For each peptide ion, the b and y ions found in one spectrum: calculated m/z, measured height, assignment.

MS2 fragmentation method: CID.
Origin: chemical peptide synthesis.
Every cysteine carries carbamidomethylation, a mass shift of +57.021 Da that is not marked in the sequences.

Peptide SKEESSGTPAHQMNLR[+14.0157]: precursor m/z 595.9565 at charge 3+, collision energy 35
216.134 | 90 "b2"
345.177 | 60 "b3"
406.713 | 130 "y6^2"
416.262 | 20 "y3"
442.232 | 10 "y7^2"
474.219 | 50 "b4"
490.758 | 180 "y8^2"
541.282 | 30 "y9^2"
547.302 | 130 "y4"
556.254 | 90 "b11^2"
561.251 | 90 "b5"
569.793 | 70 "y10^2"
613.309 | 140 "y11^2"
620.284 | 50 "b12^2"
648.284 | 90 "b6"
656.825 | 290 "y12^2"
675.361 | 130 "y5"
721.346 | 310 "y13^2"
742.825 | 10 "b14^2"
785.868 | 999 "y14^2"
799.367 | 40 "b15^2"
806.353 | 40 "b8"
812.420 | 60 "y6"
883.457 | 10 "y7"
974.443 | 40 "b10"
980.509 | 80 "y8"

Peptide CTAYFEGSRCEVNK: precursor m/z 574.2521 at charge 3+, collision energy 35
262.086 | 60 "b2"
333.123 | 50 "b3"
475.230 | 130 "y8^2"
496.186 | 30 "b4"
539.751 | 70 "y9^2"
613.285 | 330 "y10^2"
681.266 | 20 "b11^2"
694.817 | 450 "y11^2"
730.335 | 999 "y12^2"
772.297 | 40 "b6"
780.859 | 100 "y13^2"
787.822 | 10 "b13^2"

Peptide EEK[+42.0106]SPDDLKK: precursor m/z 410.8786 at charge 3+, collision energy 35
194.650 | 30 "y3^2"
252.163 | 40 "y4^2"
309.676 | 80 "y5^2"
358.203 | 280 "y6^2"
401.719 | 999 "y7^2"
486.772 | 150 "y8^2"
503.319 | 10 "y4"
516.230 | 30 "b4"
542.761 | 10 "b9^2"
551.293 | 10 "y9^2"

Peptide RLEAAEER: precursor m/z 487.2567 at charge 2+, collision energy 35
175.119 | 210 "y1"
252.624 | 40 "y4^2"
270.192 | 50 "b2"
271.158 | 10 "b5^2"
288.143 | 30 "y5^2"
304.162 | 979 "y2"
335.680 | 70 "b6^2"
399.235 | 120 "b3"
400.201 | 70 "b7^2"
409.206 | 100 "y7^2"
433.204 | 30 "y3"
470.272 | 280 "b4"
504.241 | 50 "y4"
541.309 | 100 "b5"
575.278 | 200 "y5"
670.352 | 999 "b6"
704.321 | 30 "y6"
799.394 | 210 "b7"
817.405 | 110 "y7"

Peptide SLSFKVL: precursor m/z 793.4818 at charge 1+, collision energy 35
288.155 | 10 "b3"
359.265 | 20 "y3"
435.224 | 70 "b4"
506.334 | 40 "y4"
563.319 | 240 "b5"
593.366 | 60 "y5"
662.387 | 999 "b6"

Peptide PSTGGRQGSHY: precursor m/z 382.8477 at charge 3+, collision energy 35
182.081 | 100 "y1"
185.092 | 100 "b2"
278.646 | 20 "b6^2"
319.140 | 20 "y2"
371.186 | 979 "b8^2"
374.180 | 20 "y6^2"
402.691 | 20 "y7^2"
406.172 | 20 "y3"
431.202 | 180 "y8^2"
463.194 | 10 "y4"
481.726 | 500 "y9^2"
483.231 | 310 "b10^2"
525.242 | 999 "y10^2"

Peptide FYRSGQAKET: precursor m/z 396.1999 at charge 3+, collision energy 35
120.066 | 220 "y1"
234.124 | 30 "b3^2"
249.108 | 20 "y2"
288.653 | 40 "y5^2"
306.150 | 30 "b5^2"
311.139 | 80 "b2"
317.164 | 20 "y6^2"
360.680 | 80 "y7^2"
370.180 | 360 "b6^2"
377.203 | 140 "y3"
405.698 | 20 "b7^2"
438.730 | 869 "y8^2"
448.240 | 320 "y4"
467.240 | 90 "b3"
469.746 | 110 "b8^2"
520.262 | 999 "y9^2"
534.267 | 539 "b9^2"
554.272 | 30 "b4"
576.299 | 30 "y5"
611.294 | 60 "b5"
739.352 | 20 "b6"
810.389 | 30 "b7"

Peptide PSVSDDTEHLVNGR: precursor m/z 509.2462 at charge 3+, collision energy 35
173.595 | 11 "y3^2"
175.119 | 34 "y1"
185.092 | 149 "b2"
232.140 | 23 "y2"
284.160 | 57 "b3"
346.183 | 138 "y3"
348.201 | 299 "y6^2"
371.193 | 34 "b4"
412.722 | 23 "y7^2"
445.252 | 471 "y4"
463.246 | 413 "y8^2"
484.701 | 436 "b9^2"
486.219 | 184 "b5"
520.760 | 161 "y9^2"
541.243 | 161 "b10^2"
558.336 | 344 "y5"
578.273 | 149 "y10^2"
590.778 | 46 "b11^2"
601.246 | 126 "b6"
621.789 | 792 "y11^2"
647.799 | 34 "b12^2"
671.323 | 941 "y12^2"
676.310 | 57 "b13^2"
695.395 | 126 "y6"
702.294 | 34 "b7"
714.839 | 999 "y13^2"
824.437 | 34 "y7"
831.337 | 69 "b8"
925.485 | 23 "y8"
968.396 | 34 "b9"

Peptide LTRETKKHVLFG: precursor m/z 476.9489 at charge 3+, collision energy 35
223.108 | 263 "y2"
336.192 | 28 "y3"
350.711 | 28 "y6^2"
365.216 | 14 "b6^2"
371.240 | 14 "b3"
414.758 | 55 "y7^2"
429.264 | 111 "b7^2"
435.260 | 42 "y4"
465.282 | 250 "y8^2"
497.793 | 28 "b8^2"
500.283 | 125 "b4"
547.327 | 250 "b9^2"
572.319 | 42 "y5"
601.330 | 28 "b5"
603.870 | 999 "b10^2"
658.378 | 28 "y11^2"
677.404 | 125 "b11^2"
700.414 | 14 "y6"
729.425 | 28 "b6"

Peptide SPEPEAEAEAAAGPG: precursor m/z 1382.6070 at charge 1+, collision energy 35
540.230 | 20 "b5"
611.267 | 20 "b6"
740.310 | 50 "b7"
811.347 | 50 "b8"
940.389 | 110 "b9"
1011.427 | 210 "b10"
1069.480 | 70 "y12"
1082.464 | 440 "b11"
1153.501 | 999 "b12"
1210.522 | 879 "b13"
1307.575 | 30 "b14"

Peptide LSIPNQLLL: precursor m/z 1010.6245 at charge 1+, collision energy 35
525.303 | 20 "b5"
653.362 | 70 "b6"
697.424 | 999 "y6"
766.446 | 230 "b7"
810.508 | 170 "y7"
879.530 | 400 "b8"
897.540 | 60 "y8"